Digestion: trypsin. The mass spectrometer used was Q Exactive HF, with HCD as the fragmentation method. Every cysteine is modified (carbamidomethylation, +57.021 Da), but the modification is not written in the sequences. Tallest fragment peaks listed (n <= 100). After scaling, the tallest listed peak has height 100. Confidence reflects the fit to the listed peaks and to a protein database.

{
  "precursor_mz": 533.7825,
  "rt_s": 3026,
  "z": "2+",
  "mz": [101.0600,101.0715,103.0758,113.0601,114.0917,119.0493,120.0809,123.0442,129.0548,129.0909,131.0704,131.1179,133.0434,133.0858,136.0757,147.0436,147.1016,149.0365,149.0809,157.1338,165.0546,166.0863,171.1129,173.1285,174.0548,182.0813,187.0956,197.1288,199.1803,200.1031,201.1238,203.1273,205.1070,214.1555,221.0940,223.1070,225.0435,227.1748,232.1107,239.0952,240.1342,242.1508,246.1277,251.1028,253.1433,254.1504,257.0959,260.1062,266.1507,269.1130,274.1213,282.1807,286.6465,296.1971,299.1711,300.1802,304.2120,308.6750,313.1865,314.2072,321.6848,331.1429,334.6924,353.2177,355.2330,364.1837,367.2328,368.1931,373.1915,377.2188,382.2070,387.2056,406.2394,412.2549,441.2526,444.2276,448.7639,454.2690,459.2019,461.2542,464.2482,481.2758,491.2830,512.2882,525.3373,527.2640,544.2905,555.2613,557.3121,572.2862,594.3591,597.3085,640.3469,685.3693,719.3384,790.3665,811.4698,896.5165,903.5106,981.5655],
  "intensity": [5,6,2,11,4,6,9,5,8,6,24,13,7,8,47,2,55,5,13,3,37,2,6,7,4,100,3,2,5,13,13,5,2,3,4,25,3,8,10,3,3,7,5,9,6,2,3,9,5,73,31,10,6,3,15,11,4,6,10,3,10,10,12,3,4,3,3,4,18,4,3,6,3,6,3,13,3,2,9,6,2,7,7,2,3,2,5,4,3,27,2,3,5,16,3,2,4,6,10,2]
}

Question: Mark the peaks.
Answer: 101.0715 immonium Q, 133.0434 immonium C(cam), 136.0757 immonium Y, 182.0813 y1, 246.1277 a2, 251.1028 y2-18, 269.1130 y2, 274.1213 b2, 296.1971 internal ILS-18, 299.1711 internal VAQ, 313.1865 internal AQI, 314.2072 internal ILS, 331.1429 internal CVA, 355.2330 internal QIL, 364.1837 y3-18, 373.1915 b3, 412.2549 internal VAQI, 444.2276 b4, 459.2019 internal CVAQ, 544.2905 a5, 555.2613 b5-17, 572.2862 b5, 685.3693 b6

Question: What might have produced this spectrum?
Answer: LCVAQILSY
Confidence in the match: confident, 99%
Also possible: nothing close

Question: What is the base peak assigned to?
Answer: At m/z 182.0813: y1, corresponding to the last residue (Y), charge 1+.

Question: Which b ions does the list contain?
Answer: b2, b3, b4, b5 and b6.

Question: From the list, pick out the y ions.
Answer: y1 and y2.

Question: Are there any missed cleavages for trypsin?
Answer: Missed sites: 0.